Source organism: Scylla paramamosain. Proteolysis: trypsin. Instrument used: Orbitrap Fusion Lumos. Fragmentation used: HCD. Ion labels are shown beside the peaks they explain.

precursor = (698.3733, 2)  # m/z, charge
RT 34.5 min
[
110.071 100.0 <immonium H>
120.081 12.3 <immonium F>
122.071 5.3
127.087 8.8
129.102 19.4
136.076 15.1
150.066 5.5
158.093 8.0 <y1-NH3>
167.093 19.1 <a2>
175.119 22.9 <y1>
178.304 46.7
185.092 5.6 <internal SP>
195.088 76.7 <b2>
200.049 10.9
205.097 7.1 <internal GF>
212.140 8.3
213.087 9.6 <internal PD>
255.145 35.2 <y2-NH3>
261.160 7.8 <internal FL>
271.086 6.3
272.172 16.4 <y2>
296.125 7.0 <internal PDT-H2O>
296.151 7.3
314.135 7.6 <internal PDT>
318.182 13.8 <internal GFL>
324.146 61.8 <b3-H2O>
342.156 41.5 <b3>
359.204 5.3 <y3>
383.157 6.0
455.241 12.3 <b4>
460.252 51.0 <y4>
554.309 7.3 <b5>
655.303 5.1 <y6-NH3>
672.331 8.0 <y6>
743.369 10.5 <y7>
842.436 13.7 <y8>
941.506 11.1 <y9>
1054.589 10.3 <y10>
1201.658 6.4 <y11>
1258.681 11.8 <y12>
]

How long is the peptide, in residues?
A total of 13 residues.

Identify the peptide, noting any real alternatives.
1. HGFLVVAPDTSPR (99%)

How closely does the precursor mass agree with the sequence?
The deviation from the calculated m/z of 698.3726 is +1.0 ppm.